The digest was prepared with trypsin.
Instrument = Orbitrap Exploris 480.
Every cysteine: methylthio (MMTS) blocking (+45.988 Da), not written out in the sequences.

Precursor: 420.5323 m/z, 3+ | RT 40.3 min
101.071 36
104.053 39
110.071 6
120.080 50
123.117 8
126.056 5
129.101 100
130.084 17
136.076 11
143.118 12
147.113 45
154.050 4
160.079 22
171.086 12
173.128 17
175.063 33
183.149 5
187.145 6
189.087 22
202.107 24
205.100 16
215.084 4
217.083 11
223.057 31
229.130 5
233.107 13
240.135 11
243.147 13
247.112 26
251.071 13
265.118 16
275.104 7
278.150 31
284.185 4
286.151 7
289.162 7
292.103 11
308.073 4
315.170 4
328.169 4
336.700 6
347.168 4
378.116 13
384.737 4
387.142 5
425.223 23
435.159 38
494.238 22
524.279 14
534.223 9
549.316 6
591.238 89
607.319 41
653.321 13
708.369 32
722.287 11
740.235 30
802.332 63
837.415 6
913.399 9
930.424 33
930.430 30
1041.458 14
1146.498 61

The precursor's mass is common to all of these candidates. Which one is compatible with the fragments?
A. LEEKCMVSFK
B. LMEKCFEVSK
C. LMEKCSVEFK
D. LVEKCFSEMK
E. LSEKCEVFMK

LSEKCEVFMK, labeled E. Matched b and y ions by option: 2 for A, 2 for B, 2 for C, 3 for D and 6 for E.

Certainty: very high, 99%
Explained peaks:
* 104.053 = immonium M
* 120.080 = immonium F
* 129.101 = y1-18
* 130.084 = y1-17
* 147.113 = y1
* 173.128 = a2
* 278.150 = y2
* 378.116 = int CEV
* 425.223 = y3
* 802.332 = y6
* 913.399 = y7-17
* 930.424 = y7
* 1041.458 = y8-18
* 1146.498 = y9